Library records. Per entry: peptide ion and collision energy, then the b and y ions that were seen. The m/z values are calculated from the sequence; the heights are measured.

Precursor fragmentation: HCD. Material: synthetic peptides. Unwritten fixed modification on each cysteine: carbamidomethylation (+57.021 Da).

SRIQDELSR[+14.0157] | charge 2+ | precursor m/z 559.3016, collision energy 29
189.135 350 y1
244.140 150 b2
276.167 50 y2
357.224 40 b3
365.180 20 b6++
381.193 10 y6++
389.251 220 y3
437.735 30 y7++
485.283 80 b4
515.786 20 y8++
518.293 969 y4
600.310 999 b5
633.320 250 y5
729.353 250 b6
761.379 260 y6
842.437 180 b7
874.463 430 y7
929.469 300 b8

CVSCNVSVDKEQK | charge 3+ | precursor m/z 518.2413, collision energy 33
147.113 150 y1
260.106 310 b2
266.658 40 y4++
275.171 140 y2
324.172 30 y5++
347.138 120 b3
373.706 40 y6++
404.214 90 y3
417.222 110 y7++
466.756 40 y8++
523.777 80 y9++
532.309 180 y4
603.793 130 y10++
621.212 190 b5
647.309 999 y11++
696.843 70 y12++
746.404 240 y6
833.436 769 y7
932.505 100 y8
1046.548 140 y9
1149.503 10 b10

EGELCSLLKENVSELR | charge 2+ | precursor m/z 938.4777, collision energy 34
175.119 270 y1
187.071 153 b2
288.203 376 y2
316.114 482 b3
429.198 106 b4
487.767 47 y8++
504.278 165 y4
600.851 47 y10++
603.346 94 y5
717.389 341 y6
724.382 212 y12++
780.924 106 y13++
789.345 59 b7
845.446 59 y14++
846.432 658 y7
974.527 999 y8
1087.611 811 y9
1159.566 59 b10
1200.695 329 y10
1287.727 576 y11
1447.757 458 y12
1560.841 59 y13

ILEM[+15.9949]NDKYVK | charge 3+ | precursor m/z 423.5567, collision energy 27
147.113 320 y1
227.175 90 b2
246.181 60 y2
409.245 50 y3
457.226 140 y7++
521.747 549 y8++
537.340 50 y4
578.289 999 y9++
652.366 20 y5
766.409 90 y6
913.445 120 y7
1042.487 20 y8

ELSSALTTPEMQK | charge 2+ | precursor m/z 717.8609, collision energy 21
147.113 60 y1
243.134 170 b2
275.171 50 y2
330.166 80 b3
406.212 50 y3
417.198 30 b4
488.235 250 b5
535.254 20 y4
553.282 20 y10++
596.798 110 y11++
601.319 220 b6
632.307 689 y5
702.367 120 b7
733.355 579 y6
803.415 70 b8
834.403 999 y7
947.487 719 y8
1018.524 220 y9
1105.556 170 y10
1160.550 20 b11
1192.588 340 y11

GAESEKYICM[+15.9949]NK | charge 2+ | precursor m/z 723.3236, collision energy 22
129.066 190 b2
147.113 230 y1
258.108 140 b3
261.156 250 y2
345.140 110 b4
408.191 240 y3
474.183 400 b5
486.736 80 y7++
568.222 739 y4
594.773 999 y9++
602.278 260 b6
659.294 639 y10++
681.306 500 y5
694.813 120 y11++
765.341 480 b7
844.369 839 y6
878.425 609 b8
972.464 460 y7
1101.507 110 y8
1185.491 120 b10
1188.539 120 y9
1299.534 130 b11

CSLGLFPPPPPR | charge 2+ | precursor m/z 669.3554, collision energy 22
248.070 30 b2
330.695 40 y6++
361.154 50 b3
369.224 40 y3
418.175 60 b4
466.277 30 y4
531.260 120 b5
563.330 70 y5
660.383 999 y6
678.328 370 b6
775.381 40 b7
807.451 250 y7
872.433 10 b8
920.535 30 y8
969.486 30 b9
977.557 90 y9
1090.641 10 y10

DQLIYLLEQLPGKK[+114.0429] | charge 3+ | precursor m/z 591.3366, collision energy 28
244.093 350 b2
261.156 40 y1
272.166 140 y4++
328.708 20 y5++
357.177 240 b3
389.251 20 y2
392.737 10 y6++
446.272 40 y3
457.259 10 y7++
470.261 100 b4
513.801 20 y8++
543.325 999 y4
570.343 20 y9++
633.324 70 b5
651.874 80 y10++
656.409 140 y5
708.417 50 y11++
746.408 110 b6
764.958 40 y12++
784.468 60 y6
859.492 60 b7
913.510 70 y7
988.535 40 b8
1026.594 40 y8
1116.594 20 b9
1139.678 10 y9

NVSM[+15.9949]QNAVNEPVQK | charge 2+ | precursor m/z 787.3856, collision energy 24
147.113 140 y1
214.119 330 b2
275.171 180 y2
301.151 70 b3
374.240 30 y3
448.186 80 b4
471.293 999 y4
563.796 50 y10++
576.245 100 b5
600.335 200 y5
637.314 170 y11++
680.830 999 y12++
690.288 100 b6
714.378 639 y6
730.364 80 y13++
761.325 170 b7
813.446 370 y7
860.393 190 b8
884.484 280 y8
974.436 60 b9
998.527 310 y9
1103.479 250 b10
1126.585 260 y10
1273.620 110 y11
1299.600 50 b12
1360.653 340 y12
1427.658 50 b13